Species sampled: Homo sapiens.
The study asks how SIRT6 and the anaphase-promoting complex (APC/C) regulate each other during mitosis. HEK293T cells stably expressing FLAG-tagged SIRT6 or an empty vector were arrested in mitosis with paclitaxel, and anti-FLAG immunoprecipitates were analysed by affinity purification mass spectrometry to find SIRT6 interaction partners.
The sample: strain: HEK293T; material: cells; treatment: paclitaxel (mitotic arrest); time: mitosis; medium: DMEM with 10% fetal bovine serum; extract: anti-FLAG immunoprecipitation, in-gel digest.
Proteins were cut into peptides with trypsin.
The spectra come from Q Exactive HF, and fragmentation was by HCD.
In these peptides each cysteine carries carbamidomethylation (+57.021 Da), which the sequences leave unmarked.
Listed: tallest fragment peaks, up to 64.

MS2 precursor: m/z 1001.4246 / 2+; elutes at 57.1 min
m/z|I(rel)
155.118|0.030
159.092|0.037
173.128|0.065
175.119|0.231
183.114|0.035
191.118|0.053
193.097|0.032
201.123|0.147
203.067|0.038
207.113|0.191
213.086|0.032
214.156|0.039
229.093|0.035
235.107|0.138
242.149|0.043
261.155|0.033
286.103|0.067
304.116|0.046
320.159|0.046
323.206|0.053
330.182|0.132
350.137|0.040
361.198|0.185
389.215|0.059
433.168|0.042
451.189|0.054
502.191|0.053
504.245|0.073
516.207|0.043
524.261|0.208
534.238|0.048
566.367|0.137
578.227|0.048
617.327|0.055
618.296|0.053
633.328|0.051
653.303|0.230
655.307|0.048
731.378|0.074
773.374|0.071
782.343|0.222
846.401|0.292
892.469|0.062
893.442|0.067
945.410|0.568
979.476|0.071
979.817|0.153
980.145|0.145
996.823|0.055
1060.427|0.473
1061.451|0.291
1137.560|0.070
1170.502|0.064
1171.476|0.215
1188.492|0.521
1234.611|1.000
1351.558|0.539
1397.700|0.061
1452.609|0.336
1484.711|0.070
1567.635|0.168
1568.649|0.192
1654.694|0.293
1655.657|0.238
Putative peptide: LSFSDTYQDYEEYWR
Conf.: 90%
Modified residues: none; Monoisotopic mass: 2000.8428 Da; Mass error: -4.1 ppm; Matched intensity: 53%; Cleavages seen: 12 of 14; Protein match: Probable ATP-dependent RNA helicase DDX20 (DDX20, Q9UHI6); Protein positions: 764-778; Species: Homo sapiens; Precursor neutral mass: 2000.835 Da; Order not shown by the fragments: L1-S2, F3-S4
What each peak is:
175.119 → y1
361.198 → y2
524.261 → y3
653.303 → y4
782.343 → y5
945.410 → y6
1060.427 → y7
1188.492 → y8
1351.558 → y9
1452.609 → y10
1567.635 → y11
201.123 → b2
1171.476 → y8-NH3
183.114 → b2-H2O
330.182 → b3-H2O
173.128 → a2
203.067 → int SD
207.113 → int SF-CO
235.107 → int SF
350.137 → int FSD
159.092 → immonium W
1568.649 → y11+i